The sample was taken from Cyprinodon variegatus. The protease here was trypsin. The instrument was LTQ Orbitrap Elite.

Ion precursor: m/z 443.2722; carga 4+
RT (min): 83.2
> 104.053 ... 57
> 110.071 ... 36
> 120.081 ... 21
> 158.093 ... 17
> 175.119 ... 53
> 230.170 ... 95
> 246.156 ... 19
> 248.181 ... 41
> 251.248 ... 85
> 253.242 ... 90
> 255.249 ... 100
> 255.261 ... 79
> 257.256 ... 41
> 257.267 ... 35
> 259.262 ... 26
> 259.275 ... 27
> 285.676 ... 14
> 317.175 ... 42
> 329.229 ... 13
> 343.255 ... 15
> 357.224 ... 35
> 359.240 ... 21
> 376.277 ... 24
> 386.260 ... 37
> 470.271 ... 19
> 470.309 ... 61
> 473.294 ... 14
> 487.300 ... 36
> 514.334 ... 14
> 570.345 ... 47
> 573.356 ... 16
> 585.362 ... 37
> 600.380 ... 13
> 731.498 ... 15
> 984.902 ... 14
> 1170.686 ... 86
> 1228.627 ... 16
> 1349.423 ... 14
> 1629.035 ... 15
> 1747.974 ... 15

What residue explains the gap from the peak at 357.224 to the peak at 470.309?
The interval measures 113.085 and matches leucine or isoleucine (L/I), residue mass 113.084.

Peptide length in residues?
Number of residues: 13.

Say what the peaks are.
175.119 → y1
246.156 → y2
359.240 → y3
487.300 → y4
600.380 → y5
585.362 → y8^2+
357.224 → b3
470.309 → b4
1170.686 → b8
158.093 → y1-NH3
470.271 → y4-NH3
120.081 → b2-NH3^2+
329.229 → a3
570.345 → internal PK(tmt)D
104.053 → imm. M
230.170 → tag ion

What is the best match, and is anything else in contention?
RVTIMPK(tmt)DIQLAR
Estimated probability: 99%

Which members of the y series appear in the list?
y1, y2, y3, y4, y5 and y8.

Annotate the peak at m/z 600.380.
mz=600.380; ion=y5; description=the last 5 residues (IQLAR), charge 1+

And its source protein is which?
Core Histone H2A/H2B/H3 domain-containing protein (A0A3Q2DFY3), residues 153 to 165 (not unique: other genes encoding it, 1).

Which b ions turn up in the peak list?
b3, b4 and b8.